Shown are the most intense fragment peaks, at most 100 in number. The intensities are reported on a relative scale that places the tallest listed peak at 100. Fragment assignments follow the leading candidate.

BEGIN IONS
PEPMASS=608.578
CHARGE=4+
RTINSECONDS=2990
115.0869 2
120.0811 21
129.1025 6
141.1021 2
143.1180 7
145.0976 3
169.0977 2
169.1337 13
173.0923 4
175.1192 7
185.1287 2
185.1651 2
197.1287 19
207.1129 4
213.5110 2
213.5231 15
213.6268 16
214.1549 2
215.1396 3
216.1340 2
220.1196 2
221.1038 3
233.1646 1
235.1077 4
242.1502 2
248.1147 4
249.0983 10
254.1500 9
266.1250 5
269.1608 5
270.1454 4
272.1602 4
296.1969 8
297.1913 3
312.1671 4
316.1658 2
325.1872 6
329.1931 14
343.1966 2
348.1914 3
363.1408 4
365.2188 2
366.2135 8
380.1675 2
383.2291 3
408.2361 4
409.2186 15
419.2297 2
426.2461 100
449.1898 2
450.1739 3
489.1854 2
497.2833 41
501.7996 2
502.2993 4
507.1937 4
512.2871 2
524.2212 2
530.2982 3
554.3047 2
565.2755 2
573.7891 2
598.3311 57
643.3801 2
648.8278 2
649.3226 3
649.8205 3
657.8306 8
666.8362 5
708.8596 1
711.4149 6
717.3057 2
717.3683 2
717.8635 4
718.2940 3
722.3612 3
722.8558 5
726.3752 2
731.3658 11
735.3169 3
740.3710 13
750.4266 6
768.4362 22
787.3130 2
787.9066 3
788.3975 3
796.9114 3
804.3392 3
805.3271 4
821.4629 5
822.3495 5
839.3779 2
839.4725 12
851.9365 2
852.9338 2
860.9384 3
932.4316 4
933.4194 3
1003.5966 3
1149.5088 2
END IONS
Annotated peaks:
175.1192,y1
329.1931,y3
426.2461,y4
213.6268,y4++
497.2833,y5
598.3311,y6
711.4149,y7
768.4362,y8
839.4725,y9
266.1250,b2
380.1675,b3
524.2212,b5
735.3169,b7
822.3495,b8
573.7891,b11++
666.8362,b13++
740.3710,b14++
796.9114,b15++
860.9384,b17++
312.1671,y3-NH3
408.2361,y4-H2O
409.2186,y4-NH3
750.4266,y8-H2O
821.4629,y9-H2O
248.1147,b2-H2O
249.0983,b2-NH3
363.1408,b3-NH3
449.1898,b4-H2O
450.1739,b4-NH3
507.1937,b5-NH3
717.3057,b7-H2O
718.2940,b7-NH3
804.3392,b8-H2O
805.3271,b8-NH3
932.4316,b9-H2O
933.4194,b9-NH3
565.2755,b11-NH3++
657.8306,b13-H2O++
731.3658,b14-H2O++
787.9066,b15-H2O++
788.3975,b15-NH3++
851.9365,b17-H2O++
141.1021,int(AP-CO)
145.0976,int(TA-CO)
169.0977,int(AP)
169.1337,int(PV-CO)
173.0923,int(TA)
185.1287,int(IA)
197.1287,int(PV)
207.1129,int(SF-CO)
215.1396,int(LT)
216.1340,int(SK)
235.1077,int(SF)
242.1502,int(IAG)
254.1500,int(GLT-H2O)
270.1454,int(TAP)
272.1602,int(GLT)
296.1969,int(PVV)
343.1966,int(AGLT)
348.1914,int(SFI)
383.2291,int(PVVS)
419.2297,int(SFIA)
530.2982,int(PVVSF)
643.3801,int(PVVSFI)
120.0811,Imm-F
Top candidate: QHNSGPNSKPVVSFIAGLTAPPGR
Confidence in the match: high
Theoretical neutral mass: 2430.2768 Da
From protein: Succinate--CoA ligase [ADP/GDP-forming] subunit alpha, mitochondrial (SUCLG1, P53597)
Residues: 272-295
Species: Homo sapiens
Measured neutral mass: 2430.283 Da

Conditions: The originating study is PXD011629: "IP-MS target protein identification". The protein sample was treated with trypsin for digestion. Fragment ions were generated by HCD.